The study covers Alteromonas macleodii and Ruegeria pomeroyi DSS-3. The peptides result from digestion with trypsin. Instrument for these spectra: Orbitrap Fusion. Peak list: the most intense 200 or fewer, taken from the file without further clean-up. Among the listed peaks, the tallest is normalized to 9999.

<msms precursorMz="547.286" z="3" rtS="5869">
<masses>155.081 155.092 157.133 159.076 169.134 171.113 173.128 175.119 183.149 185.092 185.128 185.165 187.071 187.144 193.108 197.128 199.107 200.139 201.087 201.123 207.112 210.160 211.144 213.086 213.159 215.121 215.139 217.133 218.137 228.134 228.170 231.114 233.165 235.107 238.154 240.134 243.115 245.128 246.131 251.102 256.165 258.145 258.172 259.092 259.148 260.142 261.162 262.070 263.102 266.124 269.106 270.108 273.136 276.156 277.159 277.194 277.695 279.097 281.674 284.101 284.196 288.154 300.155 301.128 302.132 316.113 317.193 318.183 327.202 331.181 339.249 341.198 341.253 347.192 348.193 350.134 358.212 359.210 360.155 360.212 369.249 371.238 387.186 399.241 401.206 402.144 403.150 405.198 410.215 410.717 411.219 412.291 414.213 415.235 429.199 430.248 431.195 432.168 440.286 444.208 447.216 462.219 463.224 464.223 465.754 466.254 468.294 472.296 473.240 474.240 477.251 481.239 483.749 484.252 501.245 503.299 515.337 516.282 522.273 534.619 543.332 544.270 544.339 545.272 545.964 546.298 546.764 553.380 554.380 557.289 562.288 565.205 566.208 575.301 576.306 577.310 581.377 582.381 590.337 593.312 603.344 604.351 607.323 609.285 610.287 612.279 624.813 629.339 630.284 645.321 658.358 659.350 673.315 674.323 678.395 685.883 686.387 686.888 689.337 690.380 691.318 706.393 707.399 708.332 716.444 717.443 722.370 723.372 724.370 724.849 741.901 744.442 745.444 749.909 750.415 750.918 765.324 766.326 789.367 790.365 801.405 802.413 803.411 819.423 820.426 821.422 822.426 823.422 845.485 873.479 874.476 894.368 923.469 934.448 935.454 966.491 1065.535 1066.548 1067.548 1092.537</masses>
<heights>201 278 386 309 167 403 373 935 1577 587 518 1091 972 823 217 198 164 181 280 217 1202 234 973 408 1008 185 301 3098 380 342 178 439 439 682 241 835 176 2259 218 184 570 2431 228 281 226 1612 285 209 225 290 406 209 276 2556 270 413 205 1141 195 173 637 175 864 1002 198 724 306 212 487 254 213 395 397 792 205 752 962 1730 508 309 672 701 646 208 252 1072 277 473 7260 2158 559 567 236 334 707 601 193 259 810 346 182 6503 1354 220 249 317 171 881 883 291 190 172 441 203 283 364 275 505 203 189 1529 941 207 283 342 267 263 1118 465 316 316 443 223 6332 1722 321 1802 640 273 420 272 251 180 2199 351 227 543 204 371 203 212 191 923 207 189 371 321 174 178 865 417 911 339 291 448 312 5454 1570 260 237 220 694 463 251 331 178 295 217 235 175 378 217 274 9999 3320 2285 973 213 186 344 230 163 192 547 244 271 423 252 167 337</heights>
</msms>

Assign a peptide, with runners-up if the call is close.
MKVIAYDPFLGEEK 99%

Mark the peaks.
internal IA-CO = 157.133; internal GE-CO = 159.076; internal LG = 171.113; internal DP-CO = 185.092; internal IA = 185.128; internal VI-CO = 185.165; internal GE = 187.071; internal AY-CO = 207.112; internal DP = 213.086; internal VI = 213.159; internal PF-CO = 217.133; internal PF-CO isotope = 218.137; internal KV = 228.170; internal AY = 235.107; b2-NH3 = 243.115; internal PF = 245.128; internal PF isotope = 246.131; internal YD-CO = 251.102; y2-H2O = 258.145; internal EE = 259.092; y2-H2O isotope = 259.148; b2 = 260.142; y2 = 276.156; y2 isotope = 277.159; internal YD = 279.097; internal VIA = 284.196; y5++ = 288.154; internal LGE = 300.155; internal GEE = 316.113; internal FLG = 318.183; b3-H2O = 341.198; internal KVI = 341.253; internal IAY = 348.193; internal AYD = 350.134; internal PFL = 358.212; b3 = 359.210; internal DPF = 360.155; b3 isotope = 360.212; y3-H2O = 387.186; y7-H2O++ = 401.206; y3 = 405.198; y7++ = 410.215; y7++ isotope = 410.717; y7++ 2nd isotope = 411.219; internal KVIA = 412.291; internal PFLG = 415.235; internal LGEE = 429.199; y4-H2O = 444.208; y4 = 462.219; y4 isotope = 463.224; b4 = 472.296; internal DPFL = 473.240; internal DPFL isotope = 474.240; a5 = 515.337; b5 = 543.332; b5 isotope = 544.339; y5-H2O = 557.289; y5 = 575.301; y5 isotope = 576.306; y5 2nd isotope = 577.310; internal PFLGEE = 673.315; internal PFLGEE isotope = 674.323; a6 = 678.395; b6 = 706.393; b6 isotope = 707.399; y6 = 722.370; y6 isotope = 723.372; y6 2nd isotope = 724.370; y7-H2O = 801.405; y7-H2O isotope = 802.413; b7-H2O = 803.411; y7 = 819.423; prec++ = 820.426; y8 = 934.448; y8 isotope = 935.454; b9 = 1065.535

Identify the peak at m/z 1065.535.
You are looking at b9 at m/z 1065.535, which corresponds to the first 9 residues (MKVIAYDPF), charge 1+.

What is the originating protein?
D-3-phosphoglycerate dehydrogenase (serA, Q5LN57, Ruegeria pomeroyi), residues 167 to 180.